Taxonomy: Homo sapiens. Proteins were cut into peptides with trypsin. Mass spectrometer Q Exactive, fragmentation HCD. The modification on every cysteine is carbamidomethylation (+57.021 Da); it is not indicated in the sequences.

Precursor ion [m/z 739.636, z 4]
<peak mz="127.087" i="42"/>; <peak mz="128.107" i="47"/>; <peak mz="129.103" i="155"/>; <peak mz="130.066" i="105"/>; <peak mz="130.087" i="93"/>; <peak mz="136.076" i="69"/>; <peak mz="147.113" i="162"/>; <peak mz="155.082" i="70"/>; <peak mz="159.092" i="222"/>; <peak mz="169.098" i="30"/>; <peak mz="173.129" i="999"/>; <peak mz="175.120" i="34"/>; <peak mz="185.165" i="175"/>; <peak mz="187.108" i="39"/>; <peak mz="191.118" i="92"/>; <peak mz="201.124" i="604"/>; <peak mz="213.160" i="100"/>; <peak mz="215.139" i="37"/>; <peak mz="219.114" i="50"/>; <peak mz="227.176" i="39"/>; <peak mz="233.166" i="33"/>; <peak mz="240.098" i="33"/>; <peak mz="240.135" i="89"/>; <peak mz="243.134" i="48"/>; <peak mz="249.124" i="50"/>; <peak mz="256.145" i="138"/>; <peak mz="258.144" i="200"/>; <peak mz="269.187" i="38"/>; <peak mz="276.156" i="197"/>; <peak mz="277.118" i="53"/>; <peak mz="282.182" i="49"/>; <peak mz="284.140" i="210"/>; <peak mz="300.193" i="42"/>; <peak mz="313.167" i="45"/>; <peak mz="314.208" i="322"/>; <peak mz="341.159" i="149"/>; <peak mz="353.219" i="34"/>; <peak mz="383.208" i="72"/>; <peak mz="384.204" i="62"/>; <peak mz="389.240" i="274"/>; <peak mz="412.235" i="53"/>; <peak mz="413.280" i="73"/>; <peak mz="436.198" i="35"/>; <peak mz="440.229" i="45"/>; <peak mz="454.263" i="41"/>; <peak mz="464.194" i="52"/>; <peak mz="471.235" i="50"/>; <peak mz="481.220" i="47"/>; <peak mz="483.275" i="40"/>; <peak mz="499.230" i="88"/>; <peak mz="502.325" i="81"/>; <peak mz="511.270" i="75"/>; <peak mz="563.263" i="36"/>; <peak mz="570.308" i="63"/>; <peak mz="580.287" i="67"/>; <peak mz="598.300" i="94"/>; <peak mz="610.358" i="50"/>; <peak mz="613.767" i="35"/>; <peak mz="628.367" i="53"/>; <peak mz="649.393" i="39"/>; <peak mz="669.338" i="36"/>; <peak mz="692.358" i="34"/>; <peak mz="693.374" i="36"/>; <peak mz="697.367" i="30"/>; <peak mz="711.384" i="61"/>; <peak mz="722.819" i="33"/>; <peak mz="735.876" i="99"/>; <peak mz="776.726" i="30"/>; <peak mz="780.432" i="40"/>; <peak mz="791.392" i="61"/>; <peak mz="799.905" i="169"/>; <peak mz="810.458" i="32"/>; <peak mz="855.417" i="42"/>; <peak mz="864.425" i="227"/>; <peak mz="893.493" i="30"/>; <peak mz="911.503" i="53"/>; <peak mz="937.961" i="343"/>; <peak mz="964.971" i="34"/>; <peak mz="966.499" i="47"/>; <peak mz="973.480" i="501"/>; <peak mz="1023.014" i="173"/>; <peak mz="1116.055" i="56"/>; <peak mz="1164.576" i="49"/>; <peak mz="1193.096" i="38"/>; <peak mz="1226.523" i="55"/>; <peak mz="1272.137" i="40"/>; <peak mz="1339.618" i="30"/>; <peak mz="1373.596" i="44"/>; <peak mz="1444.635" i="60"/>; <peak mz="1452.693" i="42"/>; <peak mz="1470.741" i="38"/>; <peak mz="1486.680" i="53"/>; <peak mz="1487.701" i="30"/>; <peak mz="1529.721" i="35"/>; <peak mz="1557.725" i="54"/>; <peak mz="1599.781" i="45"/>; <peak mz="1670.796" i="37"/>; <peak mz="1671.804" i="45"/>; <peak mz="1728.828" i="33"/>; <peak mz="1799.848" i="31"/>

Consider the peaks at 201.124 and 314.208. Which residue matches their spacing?
Peak-to-peak difference 113.084; matches leucine or isoleucine (L/I), residue mass 113.084.

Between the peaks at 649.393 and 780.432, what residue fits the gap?
Measured gap 131.039 versus residue mass 131.040: a match to methionine (M).

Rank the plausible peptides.
SIIVSAGPWVAFEQSNFRGEMFILEK
Probability correct: 99%
Next best: n/a

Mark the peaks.
mz,ion
127.087,internal GP-CO
129.103,y1-H2O
130.087,y1-NH3
147.113,y1
155.082,internal GP
159.092,Imm-W
169.098,internal VS-H2O
173.129,a2
185.165,internal IV-CO
187.108,internal VS
191.118,internal AF-CO
201.124,b2
213.160,internal IV
215.139,internal LE-CO
219.114,internal AF
227.176,internal II
243.134,internal LE
249.124,internal FE-CO
256.145,internal PW-CO
258.144,y2-H2O
276.156,y2
277.118,internal FE
282.182,internal IVS-H2O
284.140,internal PW
300.193,internal IVS
314.208,b3
383.208,internal PWV
389.240,y3
413.280,b4
440.229,internal GPWV
502.325,y4
610.358,b7-H2O
628.367,b7
649.393,y5
692.358,y11²⁺
735.876,y12²⁺
776.726,y19³⁺
780.432,y6
791.392,y13-NH3²⁺
799.905,y13²⁺
855.417,y14-H2O²⁺
864.425,y14²⁺
893.493,b9-H2O
911.503,b9
937.961,y15²⁺
964.971,y16-NH3²⁺
966.499,y8
973.480,y16²⁺
1023.014,y17²⁺
1116.055,y18²⁺
1164.576,y19²⁺
1193.096,y20²⁺
1272.137,y22²⁺
1470.741,y12

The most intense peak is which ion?
At m/z 173.129 the ion is a2, which denotes the first 2 residues (SI), charge 1+, minus CO.

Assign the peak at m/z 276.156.
You are looking at y2 at m/z 276.156, which corresponds to the last 2 residues (EK), charge 1+.

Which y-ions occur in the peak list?
y1, y2, y3, y4, y5, y6, y8, y11, y12, y13, y14, y15, y16, y17, y18, y19, y20 and y22.